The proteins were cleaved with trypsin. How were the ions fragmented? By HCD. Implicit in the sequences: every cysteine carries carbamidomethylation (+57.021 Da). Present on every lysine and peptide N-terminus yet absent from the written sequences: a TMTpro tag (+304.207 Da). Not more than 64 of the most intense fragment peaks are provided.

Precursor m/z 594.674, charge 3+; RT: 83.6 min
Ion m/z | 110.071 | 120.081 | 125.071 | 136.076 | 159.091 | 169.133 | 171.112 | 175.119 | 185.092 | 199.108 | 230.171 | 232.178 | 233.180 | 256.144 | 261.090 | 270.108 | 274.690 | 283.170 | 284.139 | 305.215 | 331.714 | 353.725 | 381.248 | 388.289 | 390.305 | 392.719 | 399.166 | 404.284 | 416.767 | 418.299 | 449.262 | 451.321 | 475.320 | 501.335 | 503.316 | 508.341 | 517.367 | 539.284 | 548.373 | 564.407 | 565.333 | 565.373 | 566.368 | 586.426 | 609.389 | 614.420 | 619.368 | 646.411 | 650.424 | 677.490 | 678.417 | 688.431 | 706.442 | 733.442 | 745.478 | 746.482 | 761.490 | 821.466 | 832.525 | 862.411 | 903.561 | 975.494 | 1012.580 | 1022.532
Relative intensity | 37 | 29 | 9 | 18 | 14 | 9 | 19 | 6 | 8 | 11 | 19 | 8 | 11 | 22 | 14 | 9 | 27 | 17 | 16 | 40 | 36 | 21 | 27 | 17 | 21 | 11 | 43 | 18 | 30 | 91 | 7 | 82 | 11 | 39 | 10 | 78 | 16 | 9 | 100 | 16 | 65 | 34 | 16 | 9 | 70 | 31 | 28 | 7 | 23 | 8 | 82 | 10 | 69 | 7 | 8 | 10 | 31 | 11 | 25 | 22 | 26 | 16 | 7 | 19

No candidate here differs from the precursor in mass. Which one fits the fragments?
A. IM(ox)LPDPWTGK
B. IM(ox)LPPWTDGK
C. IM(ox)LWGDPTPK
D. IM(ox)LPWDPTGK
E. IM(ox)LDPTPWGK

Candidate D, IM(ox)LPWDPTGK. Matched b and y ions stand at 6 for A, 5 for B, 7 for C, 9 for D and 5 for E.

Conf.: high
Annotation: imm W at 159.09, whole tag at 305.22, y4^2 at 353.73, a1 at 390.31, int PWD at 399.17, b1 at 418.30, y1 at 451.32, b2-CH4SO at 501.34, y2 at 508.34, b2 at 565.33, y3 at 609.39, b3-CH4SO at 614.42, a3 at 650.42, b3 at 678.42, y4-H2O at 688.43, y4 at 706.44, y5 at 821.47, b6-CH4SO at 1012.58